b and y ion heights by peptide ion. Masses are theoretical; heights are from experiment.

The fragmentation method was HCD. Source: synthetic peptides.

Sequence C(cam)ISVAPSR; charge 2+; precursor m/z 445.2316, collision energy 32
ion at 175.12, 0.040 (y1) / ion at 274.12, 0.090 (b2) / ion at 359.20, 0.100 (y3) / ion at 361.15, 0.040 (b3) /
ion at 430.24, 0.180 (y4) / ion at 529.31, 0.120 (y5) / ion at 616.34, 1.000 (y6) / ion at 729.43, 0.040 (y7)

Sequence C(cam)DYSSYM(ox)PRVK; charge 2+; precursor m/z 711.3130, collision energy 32
ion at 147.11, 0.070 (y1) / ion at 276.06, 1.000 (b2) / ion at 402.28, 0.030 (y3) / ion at 439.13, 0.380 (b3) /
ion at 492.25, 0.050 (y8++) / ion at 499.34, 0.520 (y4) / ion at 526.16, 0.040 (b4) / ion at 573.78, 0.170 (y9++) /
ion at 646.37, 0.180 (y5) / ion at 809.43, 0.180 (y6) / ion at 896.47, 0.310 (y7) / ion at 983.50, 0.540 (y8) /
ion at 1146.56, 0.270 (y9) / ion at 1261.59, 0.070 (y10)

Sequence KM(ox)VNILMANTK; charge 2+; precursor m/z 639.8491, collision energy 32
ion at 147.11, 0.508 (y1) / ion at 248.16, 0.459 (y2) / ion at 276.14, 0.246 (b2) / ion at 358.21, 0.049 (b6++) /
ion at 362.20, 0.377 (y3) / ion at 375.21, 0.148 (b3) / ion at 423.73, 0.049 (b7++) / ion at 433.24, 0.492 (y4) /
ion at 489.25, 0.049 (b4) / ion at 564.28, 0.639 (y5) / ion at 566.80, 0.066 (b10++) / ion at 602.33, 0.246 (b5) /
ion at 677.37, 0.836 (y6) / ion at 715.42, 0.213 (b6) / ion at 790.45, 0.279 (y7) / ion at 846.46, 0.197 (b7) /
ion at 904.49, 0.623 (y8) / ion at 917.49, 0.180 (b8) / ion at 1003.56, 1.000 (y9) / ion at 1031.54, 0.131 (b9) /
ion at 1132.59, 0.082 (b10) / ion at 1150.60, 0.377 (y10)

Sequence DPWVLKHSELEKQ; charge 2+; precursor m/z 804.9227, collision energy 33
ion at 147.08, 0.360 (y1) / ion at 213.09, 0.330 (b2) / ion at 275.17, 0.600 (y2) / ion at 399.17, 1.000 (b3) /
ion at 404.21, 0.120 (y3) / ion at 498.23, 0.390 (b4) / ion at 517.30, 0.080 (y4) / ion at 546.78, 0.060 (b9++) /
ion at 556.31, 0.020 (y9++) / ion at 603.32, 0.020 (b10++) / ion at 605.84, 0.050 (y10++) / ion at 611.32, 0.160 (b5) /
ion at 667.84, 0.060 (b11++) / ion at 698.88, 0.060 (y11++) / ion at 731.89, 0.070 (b12++) / ion at 733.37, 0.130 (y6) /
ion at 739.41, 0.060 (b6) / ion at 747.41, 0.290 (y12++) / ion at 870.43, 0.260 (y7) / ion at 876.47, 0.010 (b7) /
ion at 963.50, 0.030 (b8) / ion at 998.53, 0.160 (y8) / ion at 1092.55, 0.030 (b9) / ion at 1111.61, 0.180 (y9) /
ion at 1205.63, 0.040 (b10) / ion at 1210.68, 0.080 (y10) / ion at 1334.67, 0.050 (b11) / ion at 1396.76, 0.020 (y11)

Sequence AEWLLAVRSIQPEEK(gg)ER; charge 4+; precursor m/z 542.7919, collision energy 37
ion at 175.12, 0.180 (y1) / ion at 201.09, 0.250 (b2) / ion at 304.16, 0.050 (y2) / ion at 387.17, 0.090 (b3) /
ion at 451.22, 0.170 (y6++) / ion at 500.25, 0.030 (b4) / ion at 546.30, 0.170 (y3) / ion at 675.34, 0.370 (y4) /
ion at 693.36, 0.060 (y10++) / ion at 742.89, 0.130 (y11++) / ion at 778.41, 0.530 (y12++) / ion at 804.38, 0.130 (y5) /
ion at 834.96, 1.000 (y13++) / ion at 891.50, 0.430 (y14++) / ion at 901.44, 0.530 (y6) / ion at 1029.50, 0.030 (y7) /
ion at 1229.61, 0.030 (y9)

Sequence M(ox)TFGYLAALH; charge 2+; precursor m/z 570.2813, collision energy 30
ion at 156.08, 1.000 (y1) / ion at 249.09, 0.770 (b2) / ion at 269.16, 0.360 (y2) / ion at 340.20, 0.270 (y3) /
ion at 396.16, 0.290 (b3) / ion at 411.24, 0.500 (y4) / ion at 524.32, 0.450 (y5) / ion at 687.38, 0.310 (y6) /
ion at 744.40, 0.860 (y7) / ion at 891.47, 0.690 (y8) / ion at 992.52, 0.100 (y9)

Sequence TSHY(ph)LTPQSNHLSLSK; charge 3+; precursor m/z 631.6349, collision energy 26
ion at 147.11, 0.292 (y1) / ion at 189.09, 0.042 (b2) / ion at 234.14, 0.250 (y2) / ion at 326.15, 0.188 (b3) /
ion at 342.71, 0.104 (y6++) / ion at 347.23, 0.021 (y3) / ion at 399.73, 0.042 (y7++) / ion at 434.26, 0.167 (y4) /
ion at 443.24, 0.167 (y8++) / ion at 504.71, 0.104 (b8++) / ion at 547.34, 0.167 (y5) / ion at 548.23, 0.042 (b9++) /
ion at 555.80, 1.000 (y10++) / ion at 569.18, 0.188 (b4) / ion at 606.32, 0.208 (y11++) / ion at 662.86, 0.062 (y12++) /
ion at 673.78, 0.208 (b11++) / ion at 682.26, 0.229 (b5) / ion at 684.40, 0.125 (y6) / ion at 730.32, 0.188 (b12++) /
ion at 773.84, 0.125 (b13++) / ion at 783.31, 0.563 (b6) / ion at 784.38, 0.271 (y13++) / ion at 798.45, 0.104 (y7) /
ion at 830.38, 0.104 (b14++) / ion at 852.91, 0.188 (y14++) / ion at 873.90, 0.146 (b15++) / ion at 885.48, 0.333 (y8) /
ion at 1013.54, 0.042 (y9) / ion at 1110.59, 0.125 (y10)